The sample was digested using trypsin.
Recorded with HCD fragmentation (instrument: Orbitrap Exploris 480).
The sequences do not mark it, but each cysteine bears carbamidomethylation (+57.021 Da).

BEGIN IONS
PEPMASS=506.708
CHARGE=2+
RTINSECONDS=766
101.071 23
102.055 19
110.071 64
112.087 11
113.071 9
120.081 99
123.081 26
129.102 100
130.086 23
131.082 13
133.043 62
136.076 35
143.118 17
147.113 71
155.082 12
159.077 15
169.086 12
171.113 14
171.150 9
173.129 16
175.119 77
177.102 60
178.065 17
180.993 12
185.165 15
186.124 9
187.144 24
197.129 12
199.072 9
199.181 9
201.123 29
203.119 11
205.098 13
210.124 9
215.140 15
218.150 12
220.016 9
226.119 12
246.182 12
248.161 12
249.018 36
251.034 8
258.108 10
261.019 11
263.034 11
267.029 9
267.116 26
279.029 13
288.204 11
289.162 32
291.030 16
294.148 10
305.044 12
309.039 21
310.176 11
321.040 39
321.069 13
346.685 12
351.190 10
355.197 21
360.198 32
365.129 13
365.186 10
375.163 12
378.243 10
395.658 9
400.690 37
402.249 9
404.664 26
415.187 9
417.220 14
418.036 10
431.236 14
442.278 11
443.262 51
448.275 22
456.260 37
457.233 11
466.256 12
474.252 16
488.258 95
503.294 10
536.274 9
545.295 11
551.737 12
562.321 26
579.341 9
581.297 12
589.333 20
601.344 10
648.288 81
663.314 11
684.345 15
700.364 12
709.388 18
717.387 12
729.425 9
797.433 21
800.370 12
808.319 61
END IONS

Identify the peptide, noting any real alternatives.
#1 GFCCGAGGAR 99%

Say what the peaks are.
imm F 120.081
y6 488.258
y7 648.288
y1 175.119
imm C(cam) 133.043
y8 808.319
a2 177.102
y4 360.198
y8^2+ 404.664
y5 431.236
b2 205.098
b3 365.129
imm R-NH3 112.087

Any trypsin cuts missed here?
Missed sites: 0.

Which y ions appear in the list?
y1, y4, y5, y6, y7 and y8.

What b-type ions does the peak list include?
b2 and b3.